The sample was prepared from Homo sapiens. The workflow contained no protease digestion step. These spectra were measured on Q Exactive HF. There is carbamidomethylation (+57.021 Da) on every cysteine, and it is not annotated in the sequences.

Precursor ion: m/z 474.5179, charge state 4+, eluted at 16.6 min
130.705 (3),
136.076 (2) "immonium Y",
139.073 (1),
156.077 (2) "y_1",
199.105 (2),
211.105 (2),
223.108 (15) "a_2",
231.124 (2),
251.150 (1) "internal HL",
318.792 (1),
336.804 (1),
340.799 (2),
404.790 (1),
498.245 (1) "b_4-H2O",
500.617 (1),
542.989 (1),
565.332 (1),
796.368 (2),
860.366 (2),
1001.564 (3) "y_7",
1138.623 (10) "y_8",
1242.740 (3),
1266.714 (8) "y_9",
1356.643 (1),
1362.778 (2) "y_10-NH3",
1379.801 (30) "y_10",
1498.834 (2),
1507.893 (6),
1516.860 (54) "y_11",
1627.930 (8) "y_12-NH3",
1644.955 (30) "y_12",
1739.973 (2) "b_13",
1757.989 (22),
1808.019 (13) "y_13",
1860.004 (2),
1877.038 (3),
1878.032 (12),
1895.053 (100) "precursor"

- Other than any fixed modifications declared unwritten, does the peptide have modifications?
  No.

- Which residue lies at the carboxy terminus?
  H (histidine).

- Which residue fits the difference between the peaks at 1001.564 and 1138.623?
  It works out to 137.059, which fits histidine (H) (residue mass 137.059).

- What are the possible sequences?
  SYKHLKHERLRKYH, 0.99

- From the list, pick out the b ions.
  b13.

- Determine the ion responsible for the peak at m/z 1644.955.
  What appears at m/z 1644.955 is y_12, namely the last 12 residues (KHLKHERLRKYH), charge 1+.